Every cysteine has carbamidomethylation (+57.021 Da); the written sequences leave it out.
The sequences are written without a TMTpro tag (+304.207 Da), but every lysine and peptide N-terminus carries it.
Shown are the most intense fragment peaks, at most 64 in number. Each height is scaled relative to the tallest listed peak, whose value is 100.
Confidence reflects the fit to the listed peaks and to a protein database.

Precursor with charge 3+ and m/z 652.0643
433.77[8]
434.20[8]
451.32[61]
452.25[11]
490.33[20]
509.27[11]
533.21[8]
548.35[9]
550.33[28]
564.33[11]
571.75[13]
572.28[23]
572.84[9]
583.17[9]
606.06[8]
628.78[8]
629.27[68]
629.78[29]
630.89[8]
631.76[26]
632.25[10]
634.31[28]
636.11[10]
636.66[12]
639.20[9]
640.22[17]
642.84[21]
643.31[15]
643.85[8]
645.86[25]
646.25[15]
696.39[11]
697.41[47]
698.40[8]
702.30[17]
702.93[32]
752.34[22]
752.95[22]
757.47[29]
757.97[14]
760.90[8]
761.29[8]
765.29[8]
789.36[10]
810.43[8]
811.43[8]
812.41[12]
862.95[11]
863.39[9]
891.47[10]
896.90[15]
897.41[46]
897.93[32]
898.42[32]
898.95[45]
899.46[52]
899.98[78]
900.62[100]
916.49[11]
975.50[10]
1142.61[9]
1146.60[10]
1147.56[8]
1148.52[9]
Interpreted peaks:
mz,ion
433.77,b2^2+
434.20,b1
451.32,y1
452.25,y1 iso1
490.33,b3^2+
533.21,y2-NH3
550.33,y2
571.75,b4^2+
629.27,b5^2+
646.25,p-H2O^3+
697.41,y3
698.40,y3 iso1
702.93,b6^2+
761.29,y7^2+
812.41,y4
975.50,y5
1142.61,b4
Assignment: EKLYDFVK
ID confidence: 99%
Modified residues: only the fixed ones
Share of listed intensity explained: 28%
Taxon: Homo sapiens
Observed mass: 1953.171 Da
Residues the ladder does not order: none

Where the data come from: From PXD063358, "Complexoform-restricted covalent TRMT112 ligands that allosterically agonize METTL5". Origin (species): Homo sapiens. Sample conditions: strain: Ramos; material: cells; extract: streptavidin enrichment of probe-labelled proteins (protein-directed ABPP); method: TMT multiplex, MS3, Orbitrap; multiplexed conditions: DMSO or competitors FWG-1A, FWG-1B, FWG-2A, FWG-2B (50 µM, 3 h) followed by alkyne probes FWG-3A, FWG-3B, FWG-4A, FWG-4B (10 µM, 1 h); fraction: 09. The proteins had been digested by trypsin. The peptide ions were fragmented by CID. Fragment tolerance: 0.5 m/z.